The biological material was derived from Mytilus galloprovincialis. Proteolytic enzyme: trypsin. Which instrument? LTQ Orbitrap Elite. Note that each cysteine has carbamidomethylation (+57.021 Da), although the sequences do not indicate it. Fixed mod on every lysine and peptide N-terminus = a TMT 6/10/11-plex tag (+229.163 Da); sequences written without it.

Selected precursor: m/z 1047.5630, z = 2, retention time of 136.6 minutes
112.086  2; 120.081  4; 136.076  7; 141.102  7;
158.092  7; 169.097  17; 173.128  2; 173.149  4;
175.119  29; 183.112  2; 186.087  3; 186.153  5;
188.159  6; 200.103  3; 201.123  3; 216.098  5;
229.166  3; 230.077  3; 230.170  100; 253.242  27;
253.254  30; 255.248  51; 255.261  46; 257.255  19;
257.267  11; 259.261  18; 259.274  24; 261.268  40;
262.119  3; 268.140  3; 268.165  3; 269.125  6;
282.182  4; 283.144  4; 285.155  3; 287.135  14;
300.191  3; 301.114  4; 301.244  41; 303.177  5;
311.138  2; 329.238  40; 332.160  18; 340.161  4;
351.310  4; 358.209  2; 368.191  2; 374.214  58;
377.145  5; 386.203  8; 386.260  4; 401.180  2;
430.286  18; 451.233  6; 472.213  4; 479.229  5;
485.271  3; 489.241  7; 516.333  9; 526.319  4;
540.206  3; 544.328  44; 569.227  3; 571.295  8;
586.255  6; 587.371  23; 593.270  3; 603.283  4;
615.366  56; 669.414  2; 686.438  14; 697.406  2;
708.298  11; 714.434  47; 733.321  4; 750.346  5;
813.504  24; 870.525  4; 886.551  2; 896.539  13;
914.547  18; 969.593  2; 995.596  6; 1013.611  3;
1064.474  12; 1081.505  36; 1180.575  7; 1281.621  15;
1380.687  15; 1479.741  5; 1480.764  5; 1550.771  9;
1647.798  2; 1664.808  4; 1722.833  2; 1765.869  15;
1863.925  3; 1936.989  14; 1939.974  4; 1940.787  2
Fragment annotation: y1+ 175.119, y2+ 303.177, y3+ 374.214, y4+ 489.241, y5+ 603.283, y6+ 750.346, y9+ 1081.505, y10+ 1180.575, y11+ 1281.621, y12+ 1380.687, b1+ 329.238, b2+ 430.286, b3+ 544.328, b4+ 615.366, b5+ 714.434, b6+ 813.504, b7+ 914.547, b8+ 1013.611, y1-NH3+ 158.092, y4-NH3+ 472.213, y5-NH3+ 586.255, y6-NH3+ 733.321, y9-NH3+ 1064.474, y15-NH3+ 1647.798, b3-H2O+ 526.319, b5-NH3+ 697.406, b7-H2O+ 896.539, a1+ 301.244, a3+ 516.333, a4+ 587.371, a5+ 686.438, a7+ 886.551, int PA-CO 141.102, int PA 169.097, int VT-CO 173.128, int VT-H2O 183.112, int NA 186.087, int AQ 200.103, int VT 201.123, int TN 216.098, int ND 230.077, int FN 262.119, int VPA 268.165, int TNA-H2O 269.125, int VVT-H2O 282.182, int YF-CO 283.144, int NAV 285.155, int TNA 287.135, int VVT 300.191, int NDA 301.114, int YF 311.138, int PAY 332.160, int FND 377.145, int TNAV 386.203, int PAYF 479.229, int YFND 540.206, int PAYFN 593.270, int PAYFND 708.298, Imm-R-NH3 112.086, Imm-F 120.081, Imm-Y 136.076, cleaved tag 230.170
Sequence: VTNAVVTVPAYFNDAQR
Confidence in the match: 0.99
Elemental formula: C91[13C]4H149N24[15N]O28 | Share of listed intensity explained: 67% | Bond coverage: 14 of 16 | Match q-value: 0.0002 | Order taken from the database: P9-Y11